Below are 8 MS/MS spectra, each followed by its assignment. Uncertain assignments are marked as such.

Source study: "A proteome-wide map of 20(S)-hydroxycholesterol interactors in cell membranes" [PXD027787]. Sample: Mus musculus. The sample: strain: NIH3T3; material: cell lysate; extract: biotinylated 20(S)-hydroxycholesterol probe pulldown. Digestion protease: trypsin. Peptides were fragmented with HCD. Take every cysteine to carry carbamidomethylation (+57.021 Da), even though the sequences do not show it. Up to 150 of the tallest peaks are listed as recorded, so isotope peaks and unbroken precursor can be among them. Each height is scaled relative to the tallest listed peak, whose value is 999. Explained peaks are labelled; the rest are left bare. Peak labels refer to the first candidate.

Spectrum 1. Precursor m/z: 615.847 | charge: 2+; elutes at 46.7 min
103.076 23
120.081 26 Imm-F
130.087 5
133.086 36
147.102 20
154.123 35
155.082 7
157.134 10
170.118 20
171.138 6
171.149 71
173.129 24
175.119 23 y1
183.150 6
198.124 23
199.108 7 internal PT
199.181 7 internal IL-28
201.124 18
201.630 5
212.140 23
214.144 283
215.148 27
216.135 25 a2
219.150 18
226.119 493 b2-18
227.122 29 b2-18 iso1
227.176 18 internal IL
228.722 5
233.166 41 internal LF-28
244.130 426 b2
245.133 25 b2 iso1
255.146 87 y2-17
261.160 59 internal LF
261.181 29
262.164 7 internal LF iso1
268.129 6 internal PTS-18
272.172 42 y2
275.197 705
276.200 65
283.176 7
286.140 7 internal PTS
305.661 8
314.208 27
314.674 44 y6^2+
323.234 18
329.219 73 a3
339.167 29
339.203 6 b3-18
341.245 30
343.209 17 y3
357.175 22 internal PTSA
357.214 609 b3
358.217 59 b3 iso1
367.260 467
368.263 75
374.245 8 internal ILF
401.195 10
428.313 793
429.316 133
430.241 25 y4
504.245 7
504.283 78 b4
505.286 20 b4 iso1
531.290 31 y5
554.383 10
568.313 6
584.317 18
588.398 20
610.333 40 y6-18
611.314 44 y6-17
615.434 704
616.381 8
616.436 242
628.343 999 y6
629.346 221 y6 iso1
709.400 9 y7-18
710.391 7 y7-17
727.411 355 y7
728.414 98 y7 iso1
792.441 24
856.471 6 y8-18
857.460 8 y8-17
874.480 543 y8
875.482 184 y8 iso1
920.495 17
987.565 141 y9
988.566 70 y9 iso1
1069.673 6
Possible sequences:
1) [Carbamyl]-SILFVPTSAPR	90%
Molecular formula: C56H91N15O16
Backbone bonds with an ion: 9 of 10
Source protein: Endoplasmin (Hsp90b1, P08113)
Location: 385-395

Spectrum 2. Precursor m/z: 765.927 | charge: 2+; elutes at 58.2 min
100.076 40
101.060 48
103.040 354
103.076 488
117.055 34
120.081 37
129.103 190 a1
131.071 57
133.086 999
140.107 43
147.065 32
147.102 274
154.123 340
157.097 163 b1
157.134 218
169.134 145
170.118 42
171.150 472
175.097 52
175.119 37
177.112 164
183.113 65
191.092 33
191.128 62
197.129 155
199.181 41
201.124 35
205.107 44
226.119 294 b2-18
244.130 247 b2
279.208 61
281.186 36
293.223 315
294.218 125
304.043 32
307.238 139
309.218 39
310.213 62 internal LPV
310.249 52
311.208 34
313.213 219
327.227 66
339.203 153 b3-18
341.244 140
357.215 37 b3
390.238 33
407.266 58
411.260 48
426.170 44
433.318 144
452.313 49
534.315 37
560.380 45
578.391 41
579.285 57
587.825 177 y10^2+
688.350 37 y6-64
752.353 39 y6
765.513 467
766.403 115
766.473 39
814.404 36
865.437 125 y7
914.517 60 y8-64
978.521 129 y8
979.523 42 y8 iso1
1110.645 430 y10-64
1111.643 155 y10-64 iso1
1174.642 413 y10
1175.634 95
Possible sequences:
1) [Carbamyl]-ISLPVILM[Oxidation]DETLK	85%
2) another sequence or form	15%
Molecular formula: C68H119N15O22S
Backbone bonds with an ion: 6 of 12
Source protein: Sarcoplasmic/endoplasmic reticulum calcium ATPase 2 (Atp2a2, O55143)
Location: 972-984

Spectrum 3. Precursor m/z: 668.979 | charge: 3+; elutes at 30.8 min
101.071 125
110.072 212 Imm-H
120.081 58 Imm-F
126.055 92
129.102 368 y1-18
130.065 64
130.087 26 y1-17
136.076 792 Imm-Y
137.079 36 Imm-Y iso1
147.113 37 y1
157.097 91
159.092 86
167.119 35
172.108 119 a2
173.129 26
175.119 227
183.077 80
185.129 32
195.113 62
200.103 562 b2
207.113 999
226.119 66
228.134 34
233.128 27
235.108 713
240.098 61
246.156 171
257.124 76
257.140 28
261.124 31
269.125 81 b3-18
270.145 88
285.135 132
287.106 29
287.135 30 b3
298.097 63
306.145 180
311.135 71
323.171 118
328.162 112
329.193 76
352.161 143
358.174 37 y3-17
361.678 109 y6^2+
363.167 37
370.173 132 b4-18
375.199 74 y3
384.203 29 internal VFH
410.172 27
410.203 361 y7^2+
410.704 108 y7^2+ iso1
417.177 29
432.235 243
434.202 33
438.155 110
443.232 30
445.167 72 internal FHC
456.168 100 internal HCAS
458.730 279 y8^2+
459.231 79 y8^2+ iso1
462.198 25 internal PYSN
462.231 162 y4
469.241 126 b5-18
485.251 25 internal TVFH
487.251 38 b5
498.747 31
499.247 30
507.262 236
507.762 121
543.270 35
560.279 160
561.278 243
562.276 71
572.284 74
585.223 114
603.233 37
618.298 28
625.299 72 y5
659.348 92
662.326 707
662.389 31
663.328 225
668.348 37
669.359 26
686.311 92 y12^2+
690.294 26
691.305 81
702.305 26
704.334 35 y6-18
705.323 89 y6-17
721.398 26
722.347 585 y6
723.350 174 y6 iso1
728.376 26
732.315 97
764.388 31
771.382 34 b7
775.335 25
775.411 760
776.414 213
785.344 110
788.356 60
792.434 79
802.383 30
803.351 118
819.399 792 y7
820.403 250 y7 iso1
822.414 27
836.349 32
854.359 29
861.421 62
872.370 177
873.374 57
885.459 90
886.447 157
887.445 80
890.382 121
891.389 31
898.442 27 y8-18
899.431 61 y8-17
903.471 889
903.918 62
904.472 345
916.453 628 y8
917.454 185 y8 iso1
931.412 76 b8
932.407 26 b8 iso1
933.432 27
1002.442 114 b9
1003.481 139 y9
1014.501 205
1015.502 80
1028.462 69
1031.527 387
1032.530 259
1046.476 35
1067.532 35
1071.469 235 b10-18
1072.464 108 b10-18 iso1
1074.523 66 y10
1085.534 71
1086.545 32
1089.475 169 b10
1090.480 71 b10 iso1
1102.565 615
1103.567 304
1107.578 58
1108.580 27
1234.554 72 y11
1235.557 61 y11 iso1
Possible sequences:
1) [Carbamyl]-GVSTVFHCASPPPYSNNK	80%
2) another sequence or form	20%

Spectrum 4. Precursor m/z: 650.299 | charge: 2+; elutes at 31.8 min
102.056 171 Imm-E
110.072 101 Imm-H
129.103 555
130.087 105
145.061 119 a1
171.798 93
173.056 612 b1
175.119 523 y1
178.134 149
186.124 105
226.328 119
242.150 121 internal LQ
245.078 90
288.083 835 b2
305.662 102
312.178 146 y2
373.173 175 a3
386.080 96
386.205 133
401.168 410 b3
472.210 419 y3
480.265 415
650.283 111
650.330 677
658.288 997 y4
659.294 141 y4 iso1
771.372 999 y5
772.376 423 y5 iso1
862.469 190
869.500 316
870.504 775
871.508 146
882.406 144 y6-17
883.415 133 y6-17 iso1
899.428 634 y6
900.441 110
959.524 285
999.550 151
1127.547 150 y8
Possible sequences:
1) [Carbamyl]-EDLQLWCHR	90%
Molecular formula: C55H82N18O17S
Backbone bonds with an ion: 8 of 8
Source protein: Lysocardiolipin acyltransferase 1 (Lclat1, Q3UN02)
Location: 260-268

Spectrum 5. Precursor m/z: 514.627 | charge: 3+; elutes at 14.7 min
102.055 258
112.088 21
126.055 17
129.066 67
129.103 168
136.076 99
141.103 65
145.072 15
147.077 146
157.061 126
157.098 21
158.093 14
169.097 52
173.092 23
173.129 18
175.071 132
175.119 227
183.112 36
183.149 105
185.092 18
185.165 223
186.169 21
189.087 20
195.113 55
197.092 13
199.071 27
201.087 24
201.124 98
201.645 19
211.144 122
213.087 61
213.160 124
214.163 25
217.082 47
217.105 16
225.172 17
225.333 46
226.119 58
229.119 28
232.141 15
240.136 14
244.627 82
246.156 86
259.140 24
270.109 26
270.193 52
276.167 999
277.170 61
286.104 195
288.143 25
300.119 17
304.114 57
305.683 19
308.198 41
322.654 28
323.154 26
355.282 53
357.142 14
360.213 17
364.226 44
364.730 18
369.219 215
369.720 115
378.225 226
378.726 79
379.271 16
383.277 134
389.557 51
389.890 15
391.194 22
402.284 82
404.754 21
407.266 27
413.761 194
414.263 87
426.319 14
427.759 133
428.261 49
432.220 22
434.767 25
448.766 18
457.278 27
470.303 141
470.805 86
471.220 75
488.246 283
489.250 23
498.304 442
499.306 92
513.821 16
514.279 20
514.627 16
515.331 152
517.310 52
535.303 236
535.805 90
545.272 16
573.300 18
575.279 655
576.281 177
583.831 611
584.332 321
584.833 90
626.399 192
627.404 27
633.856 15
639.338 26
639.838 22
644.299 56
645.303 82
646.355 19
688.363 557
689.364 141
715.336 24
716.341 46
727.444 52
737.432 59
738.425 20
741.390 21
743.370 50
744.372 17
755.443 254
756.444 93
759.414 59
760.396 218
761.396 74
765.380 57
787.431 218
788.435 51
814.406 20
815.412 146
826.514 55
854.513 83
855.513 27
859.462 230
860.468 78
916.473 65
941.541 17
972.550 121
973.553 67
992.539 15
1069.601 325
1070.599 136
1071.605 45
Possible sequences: no peptide assigned

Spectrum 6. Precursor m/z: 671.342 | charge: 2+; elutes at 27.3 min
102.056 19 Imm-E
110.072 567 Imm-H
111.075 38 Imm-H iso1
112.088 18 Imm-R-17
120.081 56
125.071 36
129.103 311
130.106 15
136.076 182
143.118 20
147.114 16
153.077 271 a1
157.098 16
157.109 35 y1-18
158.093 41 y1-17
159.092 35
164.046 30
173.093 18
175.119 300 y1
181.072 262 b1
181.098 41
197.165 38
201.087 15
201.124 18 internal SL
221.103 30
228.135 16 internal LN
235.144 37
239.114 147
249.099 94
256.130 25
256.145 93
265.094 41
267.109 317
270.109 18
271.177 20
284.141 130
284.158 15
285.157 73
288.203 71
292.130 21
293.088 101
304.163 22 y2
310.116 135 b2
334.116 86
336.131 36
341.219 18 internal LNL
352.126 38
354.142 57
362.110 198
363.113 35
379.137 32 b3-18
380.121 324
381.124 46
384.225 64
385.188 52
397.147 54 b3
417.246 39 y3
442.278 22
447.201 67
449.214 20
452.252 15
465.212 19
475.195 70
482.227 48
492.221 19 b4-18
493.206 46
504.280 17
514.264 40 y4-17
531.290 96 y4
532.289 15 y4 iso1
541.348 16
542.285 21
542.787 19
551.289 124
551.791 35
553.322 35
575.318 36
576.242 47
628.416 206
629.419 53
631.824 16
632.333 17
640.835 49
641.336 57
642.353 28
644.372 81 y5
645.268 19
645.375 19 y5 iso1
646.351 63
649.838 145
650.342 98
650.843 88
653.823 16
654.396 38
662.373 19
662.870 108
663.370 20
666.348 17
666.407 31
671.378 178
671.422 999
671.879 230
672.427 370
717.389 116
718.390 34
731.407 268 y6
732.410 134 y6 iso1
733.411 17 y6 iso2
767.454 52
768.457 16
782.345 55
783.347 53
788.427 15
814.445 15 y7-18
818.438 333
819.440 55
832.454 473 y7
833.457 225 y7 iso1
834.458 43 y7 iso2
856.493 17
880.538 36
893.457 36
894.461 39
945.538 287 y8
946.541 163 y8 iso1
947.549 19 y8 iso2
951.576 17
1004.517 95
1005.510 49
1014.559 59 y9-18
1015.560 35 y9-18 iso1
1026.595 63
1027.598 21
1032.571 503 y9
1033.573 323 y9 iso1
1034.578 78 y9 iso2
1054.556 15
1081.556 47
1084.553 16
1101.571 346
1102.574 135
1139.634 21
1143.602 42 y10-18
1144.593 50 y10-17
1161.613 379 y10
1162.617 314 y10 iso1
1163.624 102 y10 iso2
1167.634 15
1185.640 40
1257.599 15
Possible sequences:
1) [Carbamyl]-HESLTSLNLER	90%
Molecular formula: C55H92N18O21
Backbone bonds with an ion: 10 of 10
Source protein: Protein FAM162A (Fam162a, Q9D6U8)
Location: 130-140

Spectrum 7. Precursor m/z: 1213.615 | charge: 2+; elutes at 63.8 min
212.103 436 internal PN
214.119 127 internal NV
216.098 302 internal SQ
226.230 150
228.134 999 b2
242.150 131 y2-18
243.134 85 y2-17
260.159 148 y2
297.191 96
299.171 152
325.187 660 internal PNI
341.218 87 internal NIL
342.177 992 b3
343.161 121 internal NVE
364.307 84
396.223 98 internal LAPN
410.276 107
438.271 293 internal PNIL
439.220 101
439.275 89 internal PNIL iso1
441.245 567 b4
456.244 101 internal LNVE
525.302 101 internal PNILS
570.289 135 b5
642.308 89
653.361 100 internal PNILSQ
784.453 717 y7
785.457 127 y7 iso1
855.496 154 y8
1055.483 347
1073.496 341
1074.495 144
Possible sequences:
1) [Carbamyl]-ALNVEPDGTGLTCSLAPNILSQL	40%
2) another sequence or form	60%

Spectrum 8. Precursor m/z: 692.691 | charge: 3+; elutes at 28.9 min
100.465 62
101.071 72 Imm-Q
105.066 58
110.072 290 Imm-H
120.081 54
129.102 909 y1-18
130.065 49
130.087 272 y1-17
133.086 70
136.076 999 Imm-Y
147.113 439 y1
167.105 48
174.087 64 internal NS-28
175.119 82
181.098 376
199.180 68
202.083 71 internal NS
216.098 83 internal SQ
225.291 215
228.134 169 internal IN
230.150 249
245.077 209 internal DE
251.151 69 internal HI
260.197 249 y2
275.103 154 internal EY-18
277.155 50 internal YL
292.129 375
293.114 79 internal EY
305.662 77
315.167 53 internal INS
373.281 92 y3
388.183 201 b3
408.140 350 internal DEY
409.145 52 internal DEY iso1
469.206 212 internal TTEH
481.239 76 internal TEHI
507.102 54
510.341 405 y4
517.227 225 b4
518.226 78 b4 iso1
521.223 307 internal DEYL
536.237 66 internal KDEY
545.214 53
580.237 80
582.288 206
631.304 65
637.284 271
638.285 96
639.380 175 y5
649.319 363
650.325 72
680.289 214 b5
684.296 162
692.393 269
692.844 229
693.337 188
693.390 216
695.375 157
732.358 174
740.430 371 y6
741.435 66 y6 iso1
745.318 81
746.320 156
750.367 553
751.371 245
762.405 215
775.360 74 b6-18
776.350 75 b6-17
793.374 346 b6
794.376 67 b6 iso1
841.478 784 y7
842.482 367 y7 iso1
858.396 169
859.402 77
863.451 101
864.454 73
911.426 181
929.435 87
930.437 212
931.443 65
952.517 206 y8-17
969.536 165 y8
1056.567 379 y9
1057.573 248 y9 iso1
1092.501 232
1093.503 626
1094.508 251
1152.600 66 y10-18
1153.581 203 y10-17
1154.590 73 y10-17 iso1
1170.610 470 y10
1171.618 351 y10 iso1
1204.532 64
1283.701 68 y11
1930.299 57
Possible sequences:
1) [Carbamyl]-TKDEYLINSQTTEHIIK	80%
2) another sequence or form	20%